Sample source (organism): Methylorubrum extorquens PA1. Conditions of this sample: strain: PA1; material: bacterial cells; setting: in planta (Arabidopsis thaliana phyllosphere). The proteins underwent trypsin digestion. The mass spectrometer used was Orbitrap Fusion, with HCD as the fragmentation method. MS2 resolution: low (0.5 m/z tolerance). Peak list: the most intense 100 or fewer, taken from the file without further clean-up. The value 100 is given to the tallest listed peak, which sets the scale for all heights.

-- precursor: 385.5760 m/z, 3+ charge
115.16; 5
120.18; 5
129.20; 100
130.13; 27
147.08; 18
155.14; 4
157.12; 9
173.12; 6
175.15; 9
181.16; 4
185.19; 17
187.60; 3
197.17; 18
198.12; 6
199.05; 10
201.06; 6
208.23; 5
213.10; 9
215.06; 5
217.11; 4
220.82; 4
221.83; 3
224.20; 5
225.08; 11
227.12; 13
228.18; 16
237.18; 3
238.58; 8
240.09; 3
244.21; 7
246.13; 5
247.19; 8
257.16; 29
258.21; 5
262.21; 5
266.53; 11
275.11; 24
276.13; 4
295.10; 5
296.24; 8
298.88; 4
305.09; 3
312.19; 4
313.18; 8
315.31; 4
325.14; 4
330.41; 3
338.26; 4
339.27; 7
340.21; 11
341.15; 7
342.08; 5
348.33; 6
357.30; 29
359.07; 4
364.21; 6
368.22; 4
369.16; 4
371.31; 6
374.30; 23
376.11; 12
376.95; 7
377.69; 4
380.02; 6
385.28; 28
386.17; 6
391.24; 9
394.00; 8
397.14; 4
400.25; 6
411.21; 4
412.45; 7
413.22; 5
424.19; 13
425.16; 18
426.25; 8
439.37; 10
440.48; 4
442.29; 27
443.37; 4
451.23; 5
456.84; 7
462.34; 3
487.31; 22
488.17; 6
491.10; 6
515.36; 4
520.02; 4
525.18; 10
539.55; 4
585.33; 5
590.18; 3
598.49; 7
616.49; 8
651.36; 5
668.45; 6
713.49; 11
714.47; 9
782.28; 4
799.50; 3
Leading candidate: KLAEPELVKK
Estimated confidence: confident
Competing matches: nothing close
Mods: none
Theoretical neutral mass: 1153.7071 Da
Precursor mass error: -0.8 ppm
Bonds covered: 7 of 9
Protein match: CarD family transcriptional regulator (BK022_12415, A0A1S1P0B5)
Location: 72-81
Species: Methylorubrum extorquens
Measured neutral mass: 1153.706 Da
Identified fragments: 129.20 is y1-H2O; 147.08 is y1; 157.12 is b3^2; 224.20 is b2-H2O; 257.16 is y2-H2O; 275.11 is y2; 296.24 is b3-NH3; 313.18 is b3; 357.30 is y6^2 or y3-NH3; 374.30 is y3; 391.24 is b7^2; 424.19 is b4-H2O; 442.29 is b4; 443.37 is b4 M+1; 487.31 is y4; 488.17 is y4 M+1; 616.49 is y5; 668.45 is b6; 713.49 is y6